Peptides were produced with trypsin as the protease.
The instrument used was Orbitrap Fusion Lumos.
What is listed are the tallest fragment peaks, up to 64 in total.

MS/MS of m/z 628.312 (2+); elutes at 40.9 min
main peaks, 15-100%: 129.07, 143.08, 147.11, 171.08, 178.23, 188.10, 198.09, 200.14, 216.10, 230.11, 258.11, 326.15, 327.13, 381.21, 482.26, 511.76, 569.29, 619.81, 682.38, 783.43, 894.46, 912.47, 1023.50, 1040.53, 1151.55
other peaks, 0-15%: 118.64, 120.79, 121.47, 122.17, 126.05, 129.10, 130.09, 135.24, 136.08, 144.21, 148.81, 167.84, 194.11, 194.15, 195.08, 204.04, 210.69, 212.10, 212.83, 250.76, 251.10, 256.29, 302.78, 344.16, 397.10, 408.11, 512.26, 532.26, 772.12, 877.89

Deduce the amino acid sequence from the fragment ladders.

Precursor (2+) at m/z 628.312: neutral mass 1254.609 Da.

y ions: C-terminus first, starting mass water plus a proton (19.018):
y1 147.11: +128.09 = K
y3 381.21: +234.10 = perhaps A + Y, or F + S, or H + P (order unknown)
y4 482.26: +101.05 = T
y5 569.29: +87.03 = S
y6 682.38: +113.09 = L/I
y7 783.43: +101.05 = T
y8 912.47: +129.04 = E
y9 1040.53: +128.06 = Q
Remaining mass between the last y ion and MH+: 215.09 = perhaps N + T, or Q + S (order unknown)

b ladder from the N-terminus, baseline proton = 1.007:
b2 216.10: +215.09 = perhaps N + T, or Q + S (order unknown)
b3 344.16: +128.06 = Q

What the steps support is <215.09>QETLST<234.10>K; they leave the rest open. L is written for L/I.

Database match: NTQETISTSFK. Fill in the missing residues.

- NT: calculated 215.091, observed 215.09
- SF: calculated 234.100, observed 234.10
The peptide's calculated mass is 1254.609 Da.

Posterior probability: 99%
Assignments:
mz,ion
147.11,y1
381.21,y3
482.26,y4
569.29,y5
682.38,y6
783.43,y7
912.47,y8
1040.53,y9
216.10,b2
344.16,b3
129.10,y1-H2O
130.09,y1-NH3
894.46,y8-H2O
1023.50,y9-NH3
511.76,y9-H2O^2+
512.26,y9-NH3^2+
198.09,b2-H2O
326.15,b3-H2O
327.13,b3-NH3
188.10,a2
619.81,precursor-NH3^2+
212.10,internal-TQ-H2O
230.11,internal-TQ
258.11,internal-QE